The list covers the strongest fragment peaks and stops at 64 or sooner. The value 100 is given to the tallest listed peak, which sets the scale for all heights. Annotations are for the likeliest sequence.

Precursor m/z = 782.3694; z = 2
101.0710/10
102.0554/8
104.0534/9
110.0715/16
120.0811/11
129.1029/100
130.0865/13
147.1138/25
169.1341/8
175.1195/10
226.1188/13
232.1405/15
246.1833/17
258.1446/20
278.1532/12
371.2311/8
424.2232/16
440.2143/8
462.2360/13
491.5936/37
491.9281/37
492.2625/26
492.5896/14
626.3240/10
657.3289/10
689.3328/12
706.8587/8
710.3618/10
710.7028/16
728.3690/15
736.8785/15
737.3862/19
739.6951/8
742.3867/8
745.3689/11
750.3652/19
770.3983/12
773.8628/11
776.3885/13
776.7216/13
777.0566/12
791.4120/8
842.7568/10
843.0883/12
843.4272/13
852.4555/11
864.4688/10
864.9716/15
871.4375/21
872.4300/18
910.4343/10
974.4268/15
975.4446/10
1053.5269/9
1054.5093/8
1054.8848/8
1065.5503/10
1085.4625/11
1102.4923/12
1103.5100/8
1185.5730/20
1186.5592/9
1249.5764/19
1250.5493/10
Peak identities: 147.1138 y1 +K, 278.1532 y2 +M, 974.4268 y8, 1102.4923 y9 +Q, 1249.5764 y10 +F, 689.3328 y11(2+) +K, 462.2360 b4, 129.1029 y1-18, 130.0865 y1-17, 910.4343 y8-64, 1085.4625 y9-17, 657.3289 y11-64(2+), 750.3652 prec-64(2+), 773.8628 prec-17(2+), 101.0710 imm Q, 104.0534 imm M, 120.0811 imm F
Call: DAKFQSYM[Oxidation]DALMK
How sure: good
Alternatives: -
Modified residues: oxidation on M8
Molecular formula: C68H106N16O22S2
Precursor mass error: +8.5 ppm
Intensity explained: 33%
Cleavages seen: 6 of 12
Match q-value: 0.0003
Order not fixed by the main ion series: D1-A2, S6-L11

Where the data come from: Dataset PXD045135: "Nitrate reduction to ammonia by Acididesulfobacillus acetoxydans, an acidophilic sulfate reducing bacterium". The sample derives from Acididesulfobacillus acetoxydans. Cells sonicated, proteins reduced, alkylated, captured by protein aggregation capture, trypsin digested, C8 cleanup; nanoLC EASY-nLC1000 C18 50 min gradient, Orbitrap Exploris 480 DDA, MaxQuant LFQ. Sample details: strain: DSM 29876; material: cells; medium: anoxic basal medium with glycerol and yeast extract; time: mid-exponential phase; treatment: sulfate as electron acceptor (20 mM sulfate). The peptides result from digestion with trypsin. The instrument was Orbitrap Exploris 480, and the fragmentation method was HCD.